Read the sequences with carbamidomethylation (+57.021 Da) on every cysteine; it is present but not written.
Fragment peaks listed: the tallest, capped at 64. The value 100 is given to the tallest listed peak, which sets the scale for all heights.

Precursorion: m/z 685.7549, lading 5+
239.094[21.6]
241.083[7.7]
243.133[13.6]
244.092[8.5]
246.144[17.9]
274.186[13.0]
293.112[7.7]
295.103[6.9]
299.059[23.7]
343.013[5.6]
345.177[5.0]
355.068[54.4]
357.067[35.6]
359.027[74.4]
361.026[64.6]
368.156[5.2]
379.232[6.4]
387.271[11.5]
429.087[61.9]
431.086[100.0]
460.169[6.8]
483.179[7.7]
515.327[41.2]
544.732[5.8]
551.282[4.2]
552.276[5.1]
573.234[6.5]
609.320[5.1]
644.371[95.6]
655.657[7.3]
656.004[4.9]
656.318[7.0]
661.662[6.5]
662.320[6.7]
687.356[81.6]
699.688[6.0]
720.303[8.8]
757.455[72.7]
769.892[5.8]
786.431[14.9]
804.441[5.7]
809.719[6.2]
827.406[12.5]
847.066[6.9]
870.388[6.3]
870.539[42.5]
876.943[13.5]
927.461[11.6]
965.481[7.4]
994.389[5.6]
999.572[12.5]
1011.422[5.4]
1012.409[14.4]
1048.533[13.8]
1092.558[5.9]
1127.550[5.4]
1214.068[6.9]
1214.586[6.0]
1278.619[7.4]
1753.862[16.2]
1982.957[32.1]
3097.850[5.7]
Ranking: {"KTDKPRPEDKDDLDVTELSNEELLEQLVR": 0.99}
Modified residues: none; Chemical formula: C145H242N40O55; Precursor mass error: +0.3 ppm; Backbone bonds with an ion: 14 of 28; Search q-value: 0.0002; From protein: Lamina-associated polypeptide 2, isoform beta (Tmpo, Q62733); Position in protein: 97-125; Observed mass: 3423.738 Da
Fragment annotation: y2+ = 274.186 | b3+ = 345.177 | y6++ = 379.232 | y3+ = 387.271 | int(SNEE) = 460.169 | y4+ = 515.327 | y5+ = 644.371 | b17+++ = 661.662 | y6+ = 757.455 | b13++ = 769.892 | b14++ = 827.406 | y7+ = 870.539 | b15++ = 876.943 | b16++ = 927.461 | y8+ = 999.572 | b18++ = 1048.533 | b17+ = 1982.957

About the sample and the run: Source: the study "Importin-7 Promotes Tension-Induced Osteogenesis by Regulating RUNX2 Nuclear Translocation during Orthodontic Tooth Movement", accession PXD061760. The biological material was derived from Rattus norvegicus. Digestion: trypsin. Run on Q Exactive. The peak lists were processed by MaxQuant, which moves fragments of known charge to their 1+ m/z.